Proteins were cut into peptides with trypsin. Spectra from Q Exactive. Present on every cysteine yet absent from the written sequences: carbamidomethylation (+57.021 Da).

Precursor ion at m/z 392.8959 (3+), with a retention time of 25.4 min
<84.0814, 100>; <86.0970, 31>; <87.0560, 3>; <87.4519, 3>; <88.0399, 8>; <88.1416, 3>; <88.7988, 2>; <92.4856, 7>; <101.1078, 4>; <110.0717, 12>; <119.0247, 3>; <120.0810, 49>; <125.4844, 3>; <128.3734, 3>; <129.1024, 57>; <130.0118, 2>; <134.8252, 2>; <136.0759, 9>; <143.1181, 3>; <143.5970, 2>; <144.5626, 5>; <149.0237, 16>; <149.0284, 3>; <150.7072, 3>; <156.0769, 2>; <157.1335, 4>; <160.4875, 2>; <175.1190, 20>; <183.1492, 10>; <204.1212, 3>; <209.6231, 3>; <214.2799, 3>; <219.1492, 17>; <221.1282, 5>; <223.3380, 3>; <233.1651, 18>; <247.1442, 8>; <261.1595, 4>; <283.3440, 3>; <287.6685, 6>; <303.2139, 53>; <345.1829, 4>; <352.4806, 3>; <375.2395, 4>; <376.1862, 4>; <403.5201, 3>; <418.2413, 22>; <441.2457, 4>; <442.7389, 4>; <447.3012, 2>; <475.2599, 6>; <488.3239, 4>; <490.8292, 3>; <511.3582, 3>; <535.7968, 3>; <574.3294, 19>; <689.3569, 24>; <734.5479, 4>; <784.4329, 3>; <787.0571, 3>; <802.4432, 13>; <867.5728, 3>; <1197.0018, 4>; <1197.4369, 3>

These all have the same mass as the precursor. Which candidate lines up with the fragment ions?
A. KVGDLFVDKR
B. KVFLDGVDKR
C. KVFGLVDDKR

Answer B: KVFLDGVDKR. Tally of matched b and y ions: 5 for A, 12 for B and 7 for C.

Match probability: 99%
Peak identities: 84.0814 -> immonium K-NH3; 303.2139 -> y2; 120.0810 -> immonium F; 86.0970 -> immonium L/I; 689.3569 -> y6; 418.2413 -> y3; 175.1190 -> y1; 574.3294 -> y5; 233.1651 -> internal-FL-CO; 219.1492 -> internal-VF-CO; 802.4432 -> y7; 247.1442 -> internal-VF; 88.0399 -> immonium D; 287.6685 -> y5++; 475.2599 -> y8++; 101.1078 -> a1; 375.2395 -> b3; 488.3239 -> b4; 345.1829 -> y6++; 261.1595 -> internal-FL; 376.1862 -> internal-FLD; 784.4329 -> y7-H2O; 209.6231 -> y3++; 143.5970 -> y2-NH3++